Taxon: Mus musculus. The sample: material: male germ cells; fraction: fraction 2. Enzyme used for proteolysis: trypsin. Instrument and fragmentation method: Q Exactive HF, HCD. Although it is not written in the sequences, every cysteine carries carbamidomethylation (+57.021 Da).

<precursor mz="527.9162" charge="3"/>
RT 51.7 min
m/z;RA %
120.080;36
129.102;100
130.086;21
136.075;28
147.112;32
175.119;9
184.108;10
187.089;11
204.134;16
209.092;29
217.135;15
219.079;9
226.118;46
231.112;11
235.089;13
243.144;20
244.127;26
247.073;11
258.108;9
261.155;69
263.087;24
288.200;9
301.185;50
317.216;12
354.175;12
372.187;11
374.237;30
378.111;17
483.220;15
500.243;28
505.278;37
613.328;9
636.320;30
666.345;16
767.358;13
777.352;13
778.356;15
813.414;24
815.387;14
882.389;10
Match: NKEQLSDMMMINK (confidence 0.99)
PTMs: none
Mass error: -5.9 ppm
Intensity explained: 65%
Bond coverage: 11 of 12
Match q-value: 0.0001
From protein: Ras GTPase-activating-like protein IQGAP1 (Iqgap1, Q9JKF1)
Precursor neutral mass: 1580.727 Da
Residues whose order the peaks leave open: N1-K2
Annotated peaks: 147.11: y(1) +K | 261.16: y(2) +N | 374.24: y(3) +I | 505.28: y(4) +M | 636.32: y(5) +M | 767.36: y(6) +M | 882.39: y(7) +D | 243.14: b(2) +NK | 372.19: b(3) +E | 500.24: b(4) +Q | 613.33: b(5) +L | 815.39: b(7) +SD | 129.10: y(1)-H2O | 130.09: y(1)-NH3 | 244.13: y(2)-NH3 | 226.12: b(2)-NH3 | 354.18: b(3)-H2O | 483.22: b(4)-NH3 | 219.08: internal DM-CO | 247.07: internal DM | 258.11: internal EQ | 263.09: internal MM | 378.11: internal DMM